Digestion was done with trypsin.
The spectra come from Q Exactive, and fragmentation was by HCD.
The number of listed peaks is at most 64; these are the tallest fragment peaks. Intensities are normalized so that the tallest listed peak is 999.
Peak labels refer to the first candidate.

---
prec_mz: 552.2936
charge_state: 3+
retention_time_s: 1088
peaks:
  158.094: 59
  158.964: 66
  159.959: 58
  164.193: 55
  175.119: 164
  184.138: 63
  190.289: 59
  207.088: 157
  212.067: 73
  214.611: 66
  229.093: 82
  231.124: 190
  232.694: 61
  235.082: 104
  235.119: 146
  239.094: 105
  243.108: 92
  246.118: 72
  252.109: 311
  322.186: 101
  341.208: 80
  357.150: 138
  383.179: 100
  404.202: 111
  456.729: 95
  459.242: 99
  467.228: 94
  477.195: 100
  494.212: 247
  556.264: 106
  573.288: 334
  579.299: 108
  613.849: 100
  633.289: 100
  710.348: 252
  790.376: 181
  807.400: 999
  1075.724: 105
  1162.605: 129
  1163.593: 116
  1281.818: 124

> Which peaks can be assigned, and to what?
175.119 is y_1 +R, 322.186 is y_2 +F, 459.242 is y_3 +H, 573.288 is y_4 +N, 710.348 is y_5 +H, 807.400 is y_6 +P, 404.202 is y_6++, 158.094 is y_1-NH3, 556.264 is y_4-NH3, 790.376 is y_6-NH3, 229.093 is int NN, 235.119 is int PH, 243.108 is int NQ, 252.109 is int HN, 357.150 is int NNQ, 494.212 is int HNNQ, 633.289 is int PHNHF

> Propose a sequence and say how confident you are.
IKHNNQIPHNHFR
Confidence: very strong, 99%

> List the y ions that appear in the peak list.
y1, y2, y3, y4, y5 and y6.